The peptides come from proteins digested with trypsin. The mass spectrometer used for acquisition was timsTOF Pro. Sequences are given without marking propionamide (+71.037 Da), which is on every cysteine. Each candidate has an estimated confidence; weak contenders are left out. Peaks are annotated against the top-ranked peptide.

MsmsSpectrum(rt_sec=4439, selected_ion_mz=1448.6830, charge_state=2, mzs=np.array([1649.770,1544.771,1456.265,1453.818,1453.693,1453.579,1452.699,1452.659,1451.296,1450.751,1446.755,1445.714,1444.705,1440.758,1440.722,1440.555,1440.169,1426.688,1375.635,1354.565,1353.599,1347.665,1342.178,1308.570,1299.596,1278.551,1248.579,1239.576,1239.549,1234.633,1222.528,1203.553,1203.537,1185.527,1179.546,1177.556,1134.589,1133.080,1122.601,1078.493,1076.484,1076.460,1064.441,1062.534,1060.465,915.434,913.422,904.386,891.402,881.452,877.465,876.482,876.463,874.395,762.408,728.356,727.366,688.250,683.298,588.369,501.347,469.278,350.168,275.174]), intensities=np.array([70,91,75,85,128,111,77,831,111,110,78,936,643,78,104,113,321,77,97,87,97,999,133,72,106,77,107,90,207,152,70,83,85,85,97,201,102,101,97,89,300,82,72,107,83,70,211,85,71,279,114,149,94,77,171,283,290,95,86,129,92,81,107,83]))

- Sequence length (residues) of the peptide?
  Its length is 25 residues.

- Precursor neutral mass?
  It comes to 2895.351 Da, via (m/z − 1.00728) × 2.

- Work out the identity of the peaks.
  275.174 is y2; 501.347 is y4; 588.369 is y5; 762.408 is y6; 876.463 is y7; 1062.534 is y9; 1177.556 is y10; 1248.579 is y11; 1347.665 is y12; 1444.705 is y13; 469.278 is b4; 727.366 is b6; 913.422 is b8; 1076.484 is b9; 1239.549 is b10; 1353.599 is b11; 1452.659 is b12; 1426.688 is y13-18; 1222.528 is b10-17; 1440.169 is precursor-17^2; 1445.714 is y13+i

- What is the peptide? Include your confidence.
  1. LLNQEEGEYYNVPVADADNCSLLQK | 99%

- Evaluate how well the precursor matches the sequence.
  Calculated m/z 1448.6871 implies an error of -2.8 ppm.

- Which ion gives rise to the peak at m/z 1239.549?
  The ion b10 accounts for m/z 1239.549: the first 10 residues (LLNQEEGEYY), charge 1+.